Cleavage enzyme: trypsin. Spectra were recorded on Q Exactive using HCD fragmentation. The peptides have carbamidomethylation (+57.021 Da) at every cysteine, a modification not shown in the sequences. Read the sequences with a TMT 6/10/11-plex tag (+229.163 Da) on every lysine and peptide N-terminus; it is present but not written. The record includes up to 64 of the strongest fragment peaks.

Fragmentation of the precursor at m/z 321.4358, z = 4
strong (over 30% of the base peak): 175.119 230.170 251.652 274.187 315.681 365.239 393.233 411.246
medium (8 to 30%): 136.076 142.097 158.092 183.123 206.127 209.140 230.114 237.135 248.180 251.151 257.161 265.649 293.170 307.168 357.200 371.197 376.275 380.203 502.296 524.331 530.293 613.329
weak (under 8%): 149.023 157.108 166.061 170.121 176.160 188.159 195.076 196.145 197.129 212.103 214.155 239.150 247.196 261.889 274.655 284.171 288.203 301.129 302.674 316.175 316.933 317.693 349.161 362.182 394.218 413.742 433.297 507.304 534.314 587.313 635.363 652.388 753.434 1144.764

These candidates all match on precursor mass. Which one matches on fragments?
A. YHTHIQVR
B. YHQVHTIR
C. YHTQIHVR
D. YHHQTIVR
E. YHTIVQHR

C fits best. Count the b and y ions that match: 8 for A, 6 for B, 12 for C, 6 for D and 7 for E.

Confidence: 99%
Fragment assignments: 136.076 [immonium Y]; 157.108 [y1-H2O]; 158.092 [y1-NH3]; 175.119 [y1]; 206.127 [y3^2+]; 209.140 [int. HV-CO]; 212.103 [int. TQ-H2O]; 230.114 [int. TQ]; 230.170 [tag ion]; 237.135 [int. HV]; 251.151 [int. IH]; 257.161 [y2-NH3]; 265.649 [b2^2+]; 274.187 [y2]; 307.168 [b3-H2O^2+]; 316.175 [b3^2+]; 316.933 [p-H2O^4+]; 365.239 [a1]; 371.197 [b4-H2O^2+]; 380.203 [b4^2+]; 393.233 [b1]; 394.218 [y3-NH3]; 411.246 [y3]; 502.296 [a2]; 507.304 [y4-NH3]; 524.331 [y4]; 530.293 [b2]; 613.329 [b3-H2O]; 635.363 [y5-NH3]; 652.388 [y5]; 753.434 [y6]